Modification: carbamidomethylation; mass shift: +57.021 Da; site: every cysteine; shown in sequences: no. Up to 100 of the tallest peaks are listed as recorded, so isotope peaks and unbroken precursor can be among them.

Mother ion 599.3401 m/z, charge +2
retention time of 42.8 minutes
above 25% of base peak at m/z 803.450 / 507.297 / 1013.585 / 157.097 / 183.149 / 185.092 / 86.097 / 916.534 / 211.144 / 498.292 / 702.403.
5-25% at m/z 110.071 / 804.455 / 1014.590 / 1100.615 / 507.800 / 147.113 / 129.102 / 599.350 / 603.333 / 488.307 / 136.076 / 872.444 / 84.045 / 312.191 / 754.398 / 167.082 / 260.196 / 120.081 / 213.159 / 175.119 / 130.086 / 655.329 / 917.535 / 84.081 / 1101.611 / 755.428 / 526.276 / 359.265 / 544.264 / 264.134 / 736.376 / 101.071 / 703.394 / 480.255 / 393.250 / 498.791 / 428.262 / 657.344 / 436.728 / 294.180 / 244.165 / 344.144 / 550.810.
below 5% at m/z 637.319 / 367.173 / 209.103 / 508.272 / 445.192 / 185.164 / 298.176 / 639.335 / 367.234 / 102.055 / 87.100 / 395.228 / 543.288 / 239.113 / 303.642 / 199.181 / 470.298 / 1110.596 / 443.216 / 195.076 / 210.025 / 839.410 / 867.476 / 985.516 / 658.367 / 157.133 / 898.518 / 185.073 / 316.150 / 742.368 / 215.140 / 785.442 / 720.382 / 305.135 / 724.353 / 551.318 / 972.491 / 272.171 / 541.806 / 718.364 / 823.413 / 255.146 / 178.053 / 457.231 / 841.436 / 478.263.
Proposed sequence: PSPLTVDEVLK
Match confidence: 0.90
Next best: SPLPPEFVRR (0.05)
Mods: none
Molecular formula: C54H92N12O18
Calculated mass: 1196.6653 Da
Matched intensity: 80%
Backbone bonds with an ion: 10 of 10
Observed mass: 1196.666 Da
Order not shown by the fragments: none
Marked peaks (top candidate): imm E-H2O (84.045) | imm K-NH3 (84.081) | imm L/I (86.097) | imm L/I 13C (87.100) | imm E (102.055) | y1-H2O (129.102) | y1-NH3 (130.086) | y1 (147.113) | a2 (157.097) | b2-H2O (167.082) | int PL-CO (183.149) | b2 (185.092) | int VL-CO (185.164) | int PL (211.144) | int VL (213.159) | int LT (215.140) | y2 (260.196) | b3-H2O (264.134) | int PLT-H2O (294.180) | int SPL (298.176) | int PLT (312.191) | int TVD (316.150) | int VDE (344.144) | y3 (359.265) | a4 (367.234) | b4 (395.228) | int VDEV (443.216) | int TVDE (445.192) | int DEVL (457.231) | y4-H2O (470.298) | b5-H2O (478.263) | y4 (488.307) | y9-H2O++ (498.292) | y9-H2O++ 13C (498.791) | y9++ (507.297) | y9++ 13C (507.800) | y10-H2O++ (541.806) | y10++ (550.810) | y5 (603.333) | int PLTVDE (655.329) | y6 (702.403) | y7-H2O (785.442) | y7 (803.450) | y7 13C (804.455) | b8 (839.410) | y8-H2O (898.518) | y8 (916.534) | y8 13C (917.535) | y9 (1013.585) | y9 13C (1014.590) | y10 (1100.615) | y10 13C (1101.611)

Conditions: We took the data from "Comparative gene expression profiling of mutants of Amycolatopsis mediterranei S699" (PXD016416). Origin (species): Amycolatopsis mediterranei S699. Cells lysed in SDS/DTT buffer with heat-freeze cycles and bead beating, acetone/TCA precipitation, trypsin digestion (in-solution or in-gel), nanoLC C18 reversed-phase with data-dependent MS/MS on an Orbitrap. Sample details: material: cells. The peptides result from digestion with trypsin. Instrument: Q Exactive.